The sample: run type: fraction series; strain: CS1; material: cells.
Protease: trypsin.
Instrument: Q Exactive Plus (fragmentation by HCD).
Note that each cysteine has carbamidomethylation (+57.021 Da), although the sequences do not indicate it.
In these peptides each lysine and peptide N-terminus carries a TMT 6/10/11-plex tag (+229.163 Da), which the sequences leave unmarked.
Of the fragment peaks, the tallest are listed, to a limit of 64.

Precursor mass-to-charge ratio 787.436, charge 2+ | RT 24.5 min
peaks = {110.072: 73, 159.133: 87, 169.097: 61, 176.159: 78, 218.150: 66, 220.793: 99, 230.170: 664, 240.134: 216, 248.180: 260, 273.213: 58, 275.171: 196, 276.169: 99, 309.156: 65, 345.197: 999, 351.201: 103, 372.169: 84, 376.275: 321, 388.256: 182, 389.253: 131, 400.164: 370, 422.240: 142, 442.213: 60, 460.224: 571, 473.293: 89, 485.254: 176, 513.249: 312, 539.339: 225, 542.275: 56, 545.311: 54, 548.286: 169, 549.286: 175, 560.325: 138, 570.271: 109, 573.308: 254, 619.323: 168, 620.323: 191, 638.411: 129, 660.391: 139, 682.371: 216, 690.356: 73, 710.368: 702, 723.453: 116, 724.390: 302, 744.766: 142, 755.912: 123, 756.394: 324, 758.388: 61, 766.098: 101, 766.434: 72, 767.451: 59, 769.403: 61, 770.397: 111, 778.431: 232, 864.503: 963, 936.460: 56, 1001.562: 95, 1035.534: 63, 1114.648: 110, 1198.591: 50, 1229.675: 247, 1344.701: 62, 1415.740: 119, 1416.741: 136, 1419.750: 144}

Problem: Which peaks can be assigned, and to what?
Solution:
376.275 → y_1 +K
539.339 → y_2 +Y
767.451 → y_4 +DI
1001.562 → y_6 +SF
1114.648 → y_7 +I
1229.675 → y_8 +D
345.197 → b_1 +D
460.224 → b_2 +D
573.308 → b_3 +I
1035.534 → b_7
1198.591 → b_8 +Y
442.213 → b_2-18
545.311 → a_3
778.431 → prec-18(2+)
230.170 → cleaved tag

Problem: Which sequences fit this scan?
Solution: DDISFDIYK - probable